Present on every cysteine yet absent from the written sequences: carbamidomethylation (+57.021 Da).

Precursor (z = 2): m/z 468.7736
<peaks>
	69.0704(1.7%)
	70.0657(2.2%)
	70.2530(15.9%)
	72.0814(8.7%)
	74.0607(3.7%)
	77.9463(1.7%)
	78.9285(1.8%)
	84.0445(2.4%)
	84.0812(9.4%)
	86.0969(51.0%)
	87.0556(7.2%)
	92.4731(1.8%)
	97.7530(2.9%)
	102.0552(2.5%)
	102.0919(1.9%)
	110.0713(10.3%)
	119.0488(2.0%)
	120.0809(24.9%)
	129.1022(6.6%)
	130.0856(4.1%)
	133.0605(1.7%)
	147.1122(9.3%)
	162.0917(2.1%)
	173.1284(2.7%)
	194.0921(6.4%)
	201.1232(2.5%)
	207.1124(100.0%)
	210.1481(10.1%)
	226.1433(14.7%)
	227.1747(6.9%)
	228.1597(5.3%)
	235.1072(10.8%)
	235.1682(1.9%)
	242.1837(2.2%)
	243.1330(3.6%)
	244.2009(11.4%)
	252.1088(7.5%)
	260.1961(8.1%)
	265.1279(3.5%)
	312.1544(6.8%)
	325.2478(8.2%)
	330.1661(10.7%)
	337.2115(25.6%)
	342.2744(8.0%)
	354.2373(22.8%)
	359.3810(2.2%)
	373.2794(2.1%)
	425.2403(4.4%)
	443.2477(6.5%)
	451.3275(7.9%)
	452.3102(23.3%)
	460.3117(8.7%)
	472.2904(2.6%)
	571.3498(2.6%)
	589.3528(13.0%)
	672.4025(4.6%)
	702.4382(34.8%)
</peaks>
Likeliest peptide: SFLESLIK [firm]
Mass error: -0.1 ppm
Backbone bonds with an ion: 6 of 7
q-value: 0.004
From protein: Uncharacterized protein (SAMN05444388_11733, A0A1M5VFB9)
Residues: 248-255
Taxon: Flavobacterium johnsoniae
Precursor neutral mass: 935.533 Da
Order not fixed by the main ion series: S1-F2
Annotated peaks:
<peaks>
	69.0704(1.7%) [none]
	70.0657(2.2%) [none]
	70.2530(15.9%) [none]
	72.0814(8.7%) [none]
	74.0607(3.7%) [none]
	77.9463(1.7%) [none]
	78.9285(1.8%) [none]
	84.0445(2.4%) [imm E-H2O]
	84.0812(9.4%) [imm K-NH3]
	86.0969(51.0%) [imm L/I]
	87.0556(7.2%) [none]
	92.4731(1.8%) [none]
	97.7530(2.9%) [none]
	102.0552(2.5%) [imm E]
	102.0919(1.9%) [none]
	110.0713(10.3%) [none]
	119.0488(2.0%) [none]
	120.0809(24.9%) [imm F]
	129.1022(6.6%) [y1-H2O+]
	130.0856(4.1%) [y1-NH3+]
	133.0605(1.7%) [none]
	147.1122(9.3%) [y1+]
	162.0917(2.1%) [none]
	173.1284(2.7%) [SL-CO internal]
	194.0921(6.4%) [none]
	201.1232(2.5%) [SL internal]
	207.1124(100.0%) [a2+]
	210.1481(10.1%) [none]
	226.1433(14.7%) [none]
	227.1747(6.9%) [LI internal]
	228.1597(5.3%) [none]
	235.1072(10.8%) [b2+]
	235.1682(1.9%) [none]
	242.1837(2.2%) [y2-H2O+]
	243.1330(3.6%) [LE internal]
	244.2009(11.4%) [none]
	252.1088(7.5%) [none]
	260.1961(8.1%) [y2+]
	265.1279(3.5%) [none]
	312.1544(6.8%) [LES-H2O internal]
	325.2478(8.2%) [none]
	330.1661(10.7%) [LES internal]
	337.2115(25.6%) [none]
	342.2744(8.0%) [none]
	354.2373(22.8%) [none]
	359.3810(2.2%) [none]
	373.2794(2.1%) [y3+]
	425.2403(4.4%) [none]
	443.2477(6.5%) [LESL internal]
	451.3275(7.9%) [none]
	452.3102(23.3%) [none]
	460.3117(8.7%) [y4+]
	472.2904(2.6%) [none]
	571.3498(2.6%) [none]
	589.3528(13.0%) [y5+]
	672.4025(4.6%) [none]
	702.4382(34.8%) [y6+]
</peaks>

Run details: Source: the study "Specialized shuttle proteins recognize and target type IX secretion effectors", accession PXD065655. Organism: Flavobacterium johnsoniae. Experimental condition: strain: CJ1827 (streptomycin-resistant derivative of ATCC 17061); material: cell lysate; medium: Casitone Yeast Extract (CYE); extract: anti-GFP co-immunoprecipitation after DSSO cross-linking. Peptides were produced with trypsin as the protease. Tandem mass spectra were obtained on Q Exactive Plus. Charge deconvolution was applied to those fragments whose charge was readable.